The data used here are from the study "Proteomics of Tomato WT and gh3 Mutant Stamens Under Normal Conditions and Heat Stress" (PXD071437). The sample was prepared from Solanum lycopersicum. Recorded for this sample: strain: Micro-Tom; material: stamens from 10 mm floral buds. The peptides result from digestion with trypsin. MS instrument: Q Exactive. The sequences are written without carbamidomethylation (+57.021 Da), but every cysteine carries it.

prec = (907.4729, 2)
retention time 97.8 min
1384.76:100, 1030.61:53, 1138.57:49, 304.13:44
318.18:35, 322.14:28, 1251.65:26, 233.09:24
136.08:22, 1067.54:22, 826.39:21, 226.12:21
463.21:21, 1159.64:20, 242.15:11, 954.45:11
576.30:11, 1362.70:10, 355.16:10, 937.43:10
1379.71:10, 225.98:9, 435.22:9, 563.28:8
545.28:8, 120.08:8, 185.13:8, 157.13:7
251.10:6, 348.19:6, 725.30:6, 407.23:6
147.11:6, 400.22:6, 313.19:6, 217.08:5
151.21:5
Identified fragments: imm(Y) 136.08; y1 147.11; AL-CO internal 157.13; AL internal 185.13; b2-H2O 233.09; LQ internal 242.15; b2 251.10; b3-H2O 304.13; ALQ internal 313.19; b3 322.14; y3 348.19; a4 407.23; b4 435.22; y4 463.21; b5-H2O 545.28; b5 563.28; y5 576.30; y7 826.39; y8-NH3 937.43; y8 954.45; y9 1067.54; y10 1138.57; y11 1251.65; y12-NH3 1362.70; y12 1379.71
Interpretation: YSALQIAIQSYIDNSK [99%]
Precursor error: +3.0 ppm; Intensity explained: 58%; Species: Solanum lycopersicum